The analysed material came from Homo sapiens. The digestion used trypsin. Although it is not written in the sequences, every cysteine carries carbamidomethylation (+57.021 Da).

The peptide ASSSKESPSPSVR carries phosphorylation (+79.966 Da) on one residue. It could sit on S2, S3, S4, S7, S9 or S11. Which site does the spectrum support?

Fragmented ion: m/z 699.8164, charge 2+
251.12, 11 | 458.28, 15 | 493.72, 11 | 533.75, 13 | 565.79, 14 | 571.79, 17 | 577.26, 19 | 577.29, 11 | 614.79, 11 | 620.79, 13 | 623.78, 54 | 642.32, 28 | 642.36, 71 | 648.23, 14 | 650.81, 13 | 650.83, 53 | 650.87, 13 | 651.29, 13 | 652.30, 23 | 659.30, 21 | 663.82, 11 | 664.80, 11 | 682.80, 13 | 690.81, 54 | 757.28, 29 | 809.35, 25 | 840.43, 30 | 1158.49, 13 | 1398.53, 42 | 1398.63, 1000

Localized to S7: ASSSKES[Phospho]PSPSVR. Ion evidence (y6 at 642.36 and b7 at 757.28) fits S7, not S9. The assignment to S7 agrees with y9²⁺ at 533.75 and y7 at 809.35, while the assignment to S4 does not. S7 fits y9²⁺ at 533.75, y10²⁺ at 577.26 and y7 at 809.35; the alternative, S3, fails to.

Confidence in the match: near certain
Matched peaks: y4 = 458.28 | y6 = 642.36 | y7 = 809.35 | y9²⁺ = 533.75 | y10²⁺ = 577.26 | y11²⁺ = 620.79 | b7 = 757.28 | y8-H3PO4 = 840.43 | y11-H3PO4²⁺ = 571.79 | b7-H3PO4 = 659.30 | parent-H3PO4²⁺ = 650.83 | parent-H2O²⁺ = 690.81 | parent = 1398.63